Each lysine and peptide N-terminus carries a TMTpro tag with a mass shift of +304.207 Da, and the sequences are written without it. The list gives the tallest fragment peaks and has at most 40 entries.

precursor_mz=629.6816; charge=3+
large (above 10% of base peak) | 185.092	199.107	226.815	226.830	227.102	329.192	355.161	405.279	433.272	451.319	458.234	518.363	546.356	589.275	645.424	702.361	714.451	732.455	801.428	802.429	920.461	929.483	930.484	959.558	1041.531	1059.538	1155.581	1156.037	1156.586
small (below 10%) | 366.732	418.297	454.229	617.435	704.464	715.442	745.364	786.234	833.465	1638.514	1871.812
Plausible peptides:
1. QIVSPEQVLMEGPR (prob. 0.99)
Mods: only the fixed ones | Backbone bonds with an ion: 10 of 13 | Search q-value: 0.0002 | From protein: Organic solvent tolerance-like N-terminal domain-containing protein (Bd0840, Q6MPL1) | Protein positions: 165-178 | Organism: Bdellovibrio bacteriovorus | Precursor neutral mass: 1886.023 Da
Marked peaks:
329.192  y3
458.234  y4
589.275  y5
702.361  y6
801.428  y7
929.483  y8
1155.581  y10
433.272  b1
546.356  b2
645.424  b3
732.455  b4
714.451  b4-H2O
405.279  a1
518.363  a2
617.435  a3
704.464  a4
185.092  int SP
199.107  int PE-CO
227.102  int PE
355.161  int PEQ
454.229  int PEQV

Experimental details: Biological source: Bdellovibrio bacteriovorus HD100. The sample: strain: HD100 and K-12 MG1655; material: cell pellet; genotype: wild type; medium: Ca/HEPES buffer. Digestion protease: trypsin. Recorded on Orbitrap Fusion Lumos.